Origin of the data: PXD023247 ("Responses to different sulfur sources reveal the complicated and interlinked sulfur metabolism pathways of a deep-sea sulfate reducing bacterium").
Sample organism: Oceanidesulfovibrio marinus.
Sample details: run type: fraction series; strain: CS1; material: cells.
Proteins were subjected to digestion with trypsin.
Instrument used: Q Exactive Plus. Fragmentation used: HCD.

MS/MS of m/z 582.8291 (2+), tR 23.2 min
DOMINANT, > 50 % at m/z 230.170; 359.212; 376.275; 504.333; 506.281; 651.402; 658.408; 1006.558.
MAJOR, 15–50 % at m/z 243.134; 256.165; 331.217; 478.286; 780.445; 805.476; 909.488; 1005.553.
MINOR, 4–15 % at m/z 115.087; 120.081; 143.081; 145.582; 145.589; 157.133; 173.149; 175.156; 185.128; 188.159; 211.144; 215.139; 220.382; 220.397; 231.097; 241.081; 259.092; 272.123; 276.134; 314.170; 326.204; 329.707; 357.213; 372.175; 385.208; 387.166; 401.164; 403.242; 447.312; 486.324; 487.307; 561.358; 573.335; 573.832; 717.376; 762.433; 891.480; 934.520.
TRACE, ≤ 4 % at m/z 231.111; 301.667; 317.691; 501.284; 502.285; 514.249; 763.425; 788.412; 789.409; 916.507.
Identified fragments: y1 376.28 | y2 504.33 | y3 651.40 | y4 780.45 | y5 909.49 | b2 143.08 | b3 256.17 | b4 385.21 | b5 514.25 | y2-H2O 486.32 | y2-NH3 487.31 | y4-H2O 762.43 | y5-H2O 891.48 | y6-NH3 1005.55 | a2 115.09 | a4 357.21 | internal AIE 314.17 | internal IEE 372.18 | Imm-F 120.08 | whole tag 230.17
Ranked matches:
- AAIEEFQK[+229.1629]: 99%
Theoretical neutral mass: 1163.6389 Da; Precursor mass error: +4.0 ppm; From protein: ATP synthase subunit alpha (atpA, A0A6P1ZNI9); Residues the ladder does not order: none